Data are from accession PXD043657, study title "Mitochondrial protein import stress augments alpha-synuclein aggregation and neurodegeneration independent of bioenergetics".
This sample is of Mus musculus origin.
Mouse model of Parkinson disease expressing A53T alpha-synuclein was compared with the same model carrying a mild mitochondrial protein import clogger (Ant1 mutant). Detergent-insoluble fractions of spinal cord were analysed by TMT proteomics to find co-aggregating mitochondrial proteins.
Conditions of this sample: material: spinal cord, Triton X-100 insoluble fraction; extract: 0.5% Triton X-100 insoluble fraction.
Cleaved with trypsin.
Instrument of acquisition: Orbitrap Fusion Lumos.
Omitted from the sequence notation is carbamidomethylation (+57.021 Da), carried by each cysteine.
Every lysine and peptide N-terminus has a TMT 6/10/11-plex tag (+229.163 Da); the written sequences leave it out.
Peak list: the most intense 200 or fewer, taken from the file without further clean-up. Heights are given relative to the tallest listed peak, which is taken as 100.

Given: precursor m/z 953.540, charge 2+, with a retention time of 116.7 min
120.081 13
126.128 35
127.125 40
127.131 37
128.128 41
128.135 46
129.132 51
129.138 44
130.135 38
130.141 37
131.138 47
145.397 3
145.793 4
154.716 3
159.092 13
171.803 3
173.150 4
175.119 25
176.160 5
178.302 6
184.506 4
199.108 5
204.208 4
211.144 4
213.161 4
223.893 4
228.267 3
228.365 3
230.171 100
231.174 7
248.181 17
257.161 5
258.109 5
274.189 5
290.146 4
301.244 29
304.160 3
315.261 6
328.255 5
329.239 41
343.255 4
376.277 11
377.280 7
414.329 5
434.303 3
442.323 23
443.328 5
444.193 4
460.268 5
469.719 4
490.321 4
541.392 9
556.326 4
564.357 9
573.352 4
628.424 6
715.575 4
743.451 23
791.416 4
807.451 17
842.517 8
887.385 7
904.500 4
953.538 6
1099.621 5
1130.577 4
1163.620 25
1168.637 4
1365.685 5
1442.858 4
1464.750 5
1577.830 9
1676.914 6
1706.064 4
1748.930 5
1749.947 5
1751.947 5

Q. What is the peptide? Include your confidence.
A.
1. VIVSDVQESFIWVR 0.99

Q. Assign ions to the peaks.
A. 175.119 -> y1, 274.189 -> y2, 460.268 -> y3, 573.352 -> y4, 807.451 -> y6, 1163.620 -> y9, 1365.685 -> y11, 1464.750 -> y12, 1577.830 -> y13, 329.239 -> b1, 442.323 -> b2, 541.392 -> b3, 628.424 -> b4, 743.451 -> b5, 842.517 -> b6, 1099.621 -> b8, 257.161 -> y2-NH3, 556.326 -> y4-NH3, 1168.637 -> b9-H2O, 301.244 -> a1, 414.329 -> a2, 953.538 -> precursor^2, 213.161 -> int(IV), 258.109 -> int(QE), 120.081 -> immonium F, 159.092 -> immonium W, 230.171 -> intact tag, 126.128 -> reporter, 127.125 -> reporter, 127.131 -> reporter, 128.128 -> reporter, 128.135 -> reporter, 129.132 -> reporter, 129.138 -> reporter, 130.135 -> reporter, 130.141 -> reporter, 131.138 -> reporter, 231.174 -> intact tag 13C, 443.328 -> b2 13C

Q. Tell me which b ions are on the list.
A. b1, b2, b3, b4, b5, b6 and b8.

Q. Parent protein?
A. Splicing factor 3B subunit 3 (Sf3b3, Q921M3), residues 1000 to 1013.

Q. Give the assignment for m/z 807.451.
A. At m/z 807.451 the ion is y6, which denotes the last 6 residues (SFIWVR), charge 1+.

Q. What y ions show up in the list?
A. y1, y2, y3, y4, y6, y9, y11, y12 and y13.